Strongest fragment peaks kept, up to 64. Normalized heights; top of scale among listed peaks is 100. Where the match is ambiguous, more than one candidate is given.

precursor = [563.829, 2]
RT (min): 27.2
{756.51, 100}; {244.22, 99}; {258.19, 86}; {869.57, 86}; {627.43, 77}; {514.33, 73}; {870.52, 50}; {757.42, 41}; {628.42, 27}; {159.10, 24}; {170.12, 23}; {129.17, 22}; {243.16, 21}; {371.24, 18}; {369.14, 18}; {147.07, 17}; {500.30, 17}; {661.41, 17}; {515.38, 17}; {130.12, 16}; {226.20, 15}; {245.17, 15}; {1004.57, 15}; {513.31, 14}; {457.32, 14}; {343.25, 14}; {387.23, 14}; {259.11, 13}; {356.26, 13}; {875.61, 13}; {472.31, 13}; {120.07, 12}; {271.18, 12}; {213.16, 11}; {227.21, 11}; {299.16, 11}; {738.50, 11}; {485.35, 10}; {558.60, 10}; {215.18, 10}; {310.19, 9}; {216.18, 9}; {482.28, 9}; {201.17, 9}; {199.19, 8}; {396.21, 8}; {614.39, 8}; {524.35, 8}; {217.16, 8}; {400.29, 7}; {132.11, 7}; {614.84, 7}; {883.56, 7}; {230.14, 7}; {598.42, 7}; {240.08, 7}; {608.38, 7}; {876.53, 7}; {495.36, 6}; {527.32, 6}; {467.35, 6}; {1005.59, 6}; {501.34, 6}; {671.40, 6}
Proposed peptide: SGILELGGGVPK [high]
Molecular formula: C50H87N13O16
Calculated monoisotopic mass: 1125.6394 Da
Share of listed intensity explained: 66%
Organism: Nitrosopumilus maritimus
Measured neutral mass: 1125.643 Da
Order not shown by the fragments: S1-I3
Annotation: 147.07 (y1); 244.22 (y2); 343.25 (y3); 400.29 (y4); 457.32 (y5); 514.33 (y6); 627.43 (y7); 756.51 (y8); 869.57 (y9); 258.19 (b3); 371.24 (b4); 500.30 (b5); 883.56 (b10); 129.17 (y1-H2O); 226.20 (y2-H2O); 738.50 (y8-H2O); 240.08 (b3-H2O); 482.28 (b5-H2O); 230.14 (a3); 472.31 (a5); 501.34 (b5+i); 515.38 (y6+i); 628.42 (y7+i); 757.42 (y8+i); 870.52 (y9+i)

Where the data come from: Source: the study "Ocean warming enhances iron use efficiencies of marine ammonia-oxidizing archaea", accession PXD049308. Taxon: Nitrosopumilus maritimus SCM1. Sample conditions: strain: SCM1; material: whole cells; medium: trace metal clean medium with 1 mM ammonia. The peptides result from digestion with trypsin. What were the spectra measured on? Orbitrap Fusion. Fragments were measured at unit resolution, so match them within 0.5 m/z.